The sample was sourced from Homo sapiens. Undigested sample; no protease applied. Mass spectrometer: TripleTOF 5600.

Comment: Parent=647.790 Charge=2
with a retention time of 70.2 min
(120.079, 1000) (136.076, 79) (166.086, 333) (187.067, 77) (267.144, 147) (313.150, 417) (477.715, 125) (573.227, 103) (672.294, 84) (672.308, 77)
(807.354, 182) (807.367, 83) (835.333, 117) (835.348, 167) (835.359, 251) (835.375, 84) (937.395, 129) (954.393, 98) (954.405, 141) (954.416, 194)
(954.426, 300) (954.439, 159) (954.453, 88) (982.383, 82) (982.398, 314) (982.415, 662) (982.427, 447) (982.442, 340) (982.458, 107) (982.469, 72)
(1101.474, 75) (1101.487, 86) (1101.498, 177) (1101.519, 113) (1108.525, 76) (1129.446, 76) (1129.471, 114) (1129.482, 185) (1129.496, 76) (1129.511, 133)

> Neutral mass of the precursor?
(m/z − 1.00728) × 2 = 1293.565 Da.

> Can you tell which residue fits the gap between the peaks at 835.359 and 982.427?
Peak-to-peak difference 147.068; matches phenylalanine (F), residue mass 147.068.

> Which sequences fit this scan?
GEDDRVYFFF
Estimated probability: 99%

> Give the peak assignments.
120.08	immonium F
136.08	immonium Y
166.09	y1
573.23	b5
672.29	b6
807.37	a7
835.36	b7
954.43	a8
982.43	b8
1101.50	a9
1129.50	b9

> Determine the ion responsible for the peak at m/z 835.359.
m/z 835.359: b7, the first 7 residues (GEDDRVY), charge 1+.

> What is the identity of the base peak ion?
The peak at m/z 120.079 belongs to immonium F, i.e. the immonium ion of phenylalanine.

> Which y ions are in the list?
y1.

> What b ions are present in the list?
b5, b6, b7, b8 and b9.